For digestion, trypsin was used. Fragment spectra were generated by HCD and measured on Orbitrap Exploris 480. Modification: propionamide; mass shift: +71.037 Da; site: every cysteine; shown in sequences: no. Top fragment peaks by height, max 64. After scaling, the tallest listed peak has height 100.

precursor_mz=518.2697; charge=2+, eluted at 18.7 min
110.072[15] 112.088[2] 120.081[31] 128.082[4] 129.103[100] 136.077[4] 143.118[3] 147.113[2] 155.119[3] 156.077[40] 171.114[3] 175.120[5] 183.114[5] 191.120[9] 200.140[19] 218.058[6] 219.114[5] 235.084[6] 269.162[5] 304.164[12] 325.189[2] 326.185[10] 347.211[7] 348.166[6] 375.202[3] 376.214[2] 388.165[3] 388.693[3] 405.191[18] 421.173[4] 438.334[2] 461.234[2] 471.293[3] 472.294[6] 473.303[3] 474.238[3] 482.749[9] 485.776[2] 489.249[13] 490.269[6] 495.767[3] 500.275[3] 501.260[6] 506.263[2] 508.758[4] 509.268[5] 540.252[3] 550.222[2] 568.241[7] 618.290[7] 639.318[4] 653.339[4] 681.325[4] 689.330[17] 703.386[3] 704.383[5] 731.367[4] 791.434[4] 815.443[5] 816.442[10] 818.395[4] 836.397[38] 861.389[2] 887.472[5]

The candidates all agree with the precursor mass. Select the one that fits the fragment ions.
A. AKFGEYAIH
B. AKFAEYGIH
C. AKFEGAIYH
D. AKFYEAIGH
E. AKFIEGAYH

Choice B (AKFAEYGIH).

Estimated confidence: confident, 99%
Ion assignments:
110.072	imm H
120.081	imm F
136.077	imm Y
143.118	int GI-CO
156.077	y1
171.114	int GI
183.114	b2-NH3
191.120	int FA-CO
200.140	b2
219.114	int FA
269.162	y2
326.185	y3
347.211	b3
421.173	int AEYG
474.238	y8-NH3++
482.749	y8++
489.249	y4
509.268	precursor-H2O++
618.290	y5
689.330	y6
818.395	y7-H2O
836.397	y7